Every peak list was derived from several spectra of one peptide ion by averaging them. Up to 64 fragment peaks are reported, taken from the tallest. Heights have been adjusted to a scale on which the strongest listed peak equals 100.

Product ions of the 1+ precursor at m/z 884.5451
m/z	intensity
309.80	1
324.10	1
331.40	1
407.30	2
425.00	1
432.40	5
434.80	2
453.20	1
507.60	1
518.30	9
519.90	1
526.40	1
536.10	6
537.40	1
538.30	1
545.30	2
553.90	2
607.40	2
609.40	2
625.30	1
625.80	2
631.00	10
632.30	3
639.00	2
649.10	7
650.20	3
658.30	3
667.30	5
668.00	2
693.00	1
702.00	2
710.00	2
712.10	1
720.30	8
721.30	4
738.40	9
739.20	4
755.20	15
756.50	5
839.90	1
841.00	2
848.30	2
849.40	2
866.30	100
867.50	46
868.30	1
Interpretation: EPLITLAK - very strong, 99%
PTMs: none
Chemical formula: C41H73N9O12
Theoretical neutral mass: 883.5379 Da
Protein match: Large ribosomal subunit protein bL17 (rplQ, P0AG44)
Location: 49-56
Order not shown by the fragments: P2-L3, I4-A7
Ion assignments: 866.30 [p-H2O], 755.20 [y7], 738.40 [b7], 545.30 [y5]

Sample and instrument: The sample was sourced from Escherichia coli. The spectra were recorded with CID fragmentation. MS2 resolution: low (0.5 m/z tolerance).